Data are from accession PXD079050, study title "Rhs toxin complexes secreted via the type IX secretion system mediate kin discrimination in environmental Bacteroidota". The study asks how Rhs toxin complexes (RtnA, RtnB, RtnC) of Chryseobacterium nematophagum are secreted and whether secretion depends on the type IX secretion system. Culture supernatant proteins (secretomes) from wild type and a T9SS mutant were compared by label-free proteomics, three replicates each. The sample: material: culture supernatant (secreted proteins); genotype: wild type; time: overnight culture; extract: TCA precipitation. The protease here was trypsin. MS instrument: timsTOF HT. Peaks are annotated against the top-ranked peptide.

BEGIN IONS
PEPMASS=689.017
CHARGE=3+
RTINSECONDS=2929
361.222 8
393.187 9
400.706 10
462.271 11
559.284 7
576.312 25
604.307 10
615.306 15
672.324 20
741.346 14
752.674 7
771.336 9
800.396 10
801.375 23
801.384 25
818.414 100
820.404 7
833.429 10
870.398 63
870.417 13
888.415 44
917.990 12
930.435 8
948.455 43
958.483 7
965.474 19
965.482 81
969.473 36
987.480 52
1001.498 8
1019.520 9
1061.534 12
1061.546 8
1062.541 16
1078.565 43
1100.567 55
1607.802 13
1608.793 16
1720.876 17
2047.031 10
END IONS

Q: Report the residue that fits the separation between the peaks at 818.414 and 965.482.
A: Gap 147.068: phenylalanine (F), residue mass 147.068.

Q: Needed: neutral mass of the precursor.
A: With 1.00728 as the proton mass, (m/z − 1.00728) × 3 = 2064.029 Da.

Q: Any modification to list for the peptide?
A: The answer is no.

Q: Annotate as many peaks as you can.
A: 361.222 -> y3 +VSR, 462.271 -> y4 +T, 576.312 -> y5 +N, 818.414 -> y7 +QN, 965.482 -> y8 +F, 1078.565 -> y9 +L, 615.306 -> b6, 801.375 -> b7 +W, 888.415 -> b8 +S, 987.480 -> b9 +V, 1100.567 -> b10 +L, 559.284 -> y5-NH3, 800.396 -> y7-H2O, 801.384 -> y7-NH3, 400.706 -> y7-H2O++, 948.455 -> y8-NH3, 1061.534 -> y9-NH3, 870.398 -> b8-H2O, 969.473 -> b9-H2O

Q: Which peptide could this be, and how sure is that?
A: VPTSTEWSVLFQNNTVSR, probability 99%

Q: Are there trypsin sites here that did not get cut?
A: Missed cleavages: none.

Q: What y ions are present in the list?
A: y3, y4, y5, y7, y8 and y9.